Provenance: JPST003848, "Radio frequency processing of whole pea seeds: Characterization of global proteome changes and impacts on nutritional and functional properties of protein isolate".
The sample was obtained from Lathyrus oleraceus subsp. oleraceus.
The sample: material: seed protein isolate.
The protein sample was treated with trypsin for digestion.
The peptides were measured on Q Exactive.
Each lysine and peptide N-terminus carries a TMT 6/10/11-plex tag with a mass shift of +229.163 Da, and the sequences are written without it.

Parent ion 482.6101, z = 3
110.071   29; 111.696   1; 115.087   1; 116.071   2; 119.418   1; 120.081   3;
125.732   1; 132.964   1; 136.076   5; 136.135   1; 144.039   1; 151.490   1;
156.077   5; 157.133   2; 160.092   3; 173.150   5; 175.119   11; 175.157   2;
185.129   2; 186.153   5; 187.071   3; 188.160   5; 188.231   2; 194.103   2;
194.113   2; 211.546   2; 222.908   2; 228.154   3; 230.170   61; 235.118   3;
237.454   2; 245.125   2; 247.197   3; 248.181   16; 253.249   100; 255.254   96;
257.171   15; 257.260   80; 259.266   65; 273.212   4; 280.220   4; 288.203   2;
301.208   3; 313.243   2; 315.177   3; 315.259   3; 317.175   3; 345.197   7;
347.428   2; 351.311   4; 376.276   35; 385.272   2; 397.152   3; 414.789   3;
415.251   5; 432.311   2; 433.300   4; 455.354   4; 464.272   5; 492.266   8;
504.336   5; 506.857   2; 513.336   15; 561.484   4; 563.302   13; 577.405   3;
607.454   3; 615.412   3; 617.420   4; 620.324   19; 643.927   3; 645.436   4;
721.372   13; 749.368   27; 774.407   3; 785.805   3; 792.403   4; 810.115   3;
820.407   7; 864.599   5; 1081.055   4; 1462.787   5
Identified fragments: Imm-H 110.07; Imm-F 120.08; whole tag 230.17; y2^2 257.17; b1 345.20; y1 376.28; a2 464.27; b2 492.27; y2 513.34; b3 563.30; b4 620.32; a5 721.37; b5 749.37; a6 792.40; b6 820.41
Candidate peptides:
* DFAGEALHK (prob. 0.99)
Error: +0.3 ppm; Share of listed intensity explained: 32%; Protein match: Uncharacterized protein (KIW84_040763, A0A9D5AKI1); Protein positions: 178-186; Observed mass: 1444.808 Da; Residues the ladder does not order: none